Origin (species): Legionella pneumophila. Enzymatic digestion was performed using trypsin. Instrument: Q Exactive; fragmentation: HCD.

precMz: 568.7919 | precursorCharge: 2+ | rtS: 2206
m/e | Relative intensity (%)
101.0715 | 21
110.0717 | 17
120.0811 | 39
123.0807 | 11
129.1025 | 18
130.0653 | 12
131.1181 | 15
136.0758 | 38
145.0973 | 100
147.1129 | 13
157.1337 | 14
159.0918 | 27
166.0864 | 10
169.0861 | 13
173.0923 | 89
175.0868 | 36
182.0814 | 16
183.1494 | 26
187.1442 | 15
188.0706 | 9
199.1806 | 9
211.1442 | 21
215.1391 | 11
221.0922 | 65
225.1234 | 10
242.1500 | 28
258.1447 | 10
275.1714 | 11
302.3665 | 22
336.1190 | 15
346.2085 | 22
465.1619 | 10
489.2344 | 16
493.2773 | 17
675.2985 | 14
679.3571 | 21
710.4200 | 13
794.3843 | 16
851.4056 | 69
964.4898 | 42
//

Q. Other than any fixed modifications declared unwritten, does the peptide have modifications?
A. No.

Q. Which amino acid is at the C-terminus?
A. Lysine, i.e. K.

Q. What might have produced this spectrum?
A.
1. TALGDWFAQK (99%)

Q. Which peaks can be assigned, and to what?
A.
101.0715	immonium Q
120.0811	immonium F
129.1025	y1-18
145.0973	a2
147.1129	y1
159.0918	immonium W
173.0923	b2
242.1500	internal ALG
258.1447	y2-17
275.1714	y2
346.2085	y3
493.2773	y4
679.3571	y5
794.3843	y6
851.4056	y7
964.4898	y8